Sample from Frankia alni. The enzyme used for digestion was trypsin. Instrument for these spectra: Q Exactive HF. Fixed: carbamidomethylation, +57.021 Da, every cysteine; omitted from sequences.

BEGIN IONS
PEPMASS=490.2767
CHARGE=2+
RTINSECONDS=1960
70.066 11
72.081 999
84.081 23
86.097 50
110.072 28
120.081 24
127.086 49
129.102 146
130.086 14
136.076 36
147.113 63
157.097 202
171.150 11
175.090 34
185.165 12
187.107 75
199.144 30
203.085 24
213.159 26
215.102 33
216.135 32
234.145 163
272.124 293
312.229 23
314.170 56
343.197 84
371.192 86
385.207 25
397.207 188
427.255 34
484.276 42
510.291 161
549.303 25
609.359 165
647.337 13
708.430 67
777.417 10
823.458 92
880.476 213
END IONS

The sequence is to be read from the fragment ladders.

The 2+ precursor at m/z 490.2767 corresponds to a neutral mass of 978.539 Da.

y series read C-terminus first; origin at water plus a proton (19.018):
y1 147.113: +128.095 = K
y2 234.145: +87.032 = S
y3 397.207: +163.062 = Y
y4 510.291: +113.084 = L/I
y5 609.359: +99.068 = V
y6 708.430: +99.071 = V
y7 823.458: +115.028 = D
y8 880.476: +57.018 = G
Last y ion to whole peptide (MH+): 99.07 = V

b ladder from the N-terminus, baseline proton = 1.007:
b ion 157.097: +156.090 = possibly R, or G + V
b ion 272.124: +115.027 = D
b ion 371.192: +99.068 = V

VGDVVLYSK, calculated mass 978.539 Da, is the peptide that was matched. Telling L from I takes more than these masses.

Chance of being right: 99%
Peak labels: 72.08 = V immonium, 84.08 = K-NH3 immonium, 86.10 = L/I immonium, 129.10 = a2, 130.09 = y1-NH3, 136.08 = Y immonium, 147.11 = y1, 157.10 = b2, 171.15 = internal VV-CO, 185.17 = internal VL-CO, 187.11 = internal DV-CO, 199.14 = internal VV, 213.16 = internal VL, 215.10 = internal DV, 216.14 = y2-H2O, 234.15 = y2, 272.12 = b3, 312.23 = internal VVL, 314.17 = internal DVV, 343.20 = a4, 371.19 = b4, 397.21 = y3, 427.26 = internal DVVL, 510.29 = y4, 609.36 = y5, 708.43 = y6, 823.46 = y7, 880.48 = y8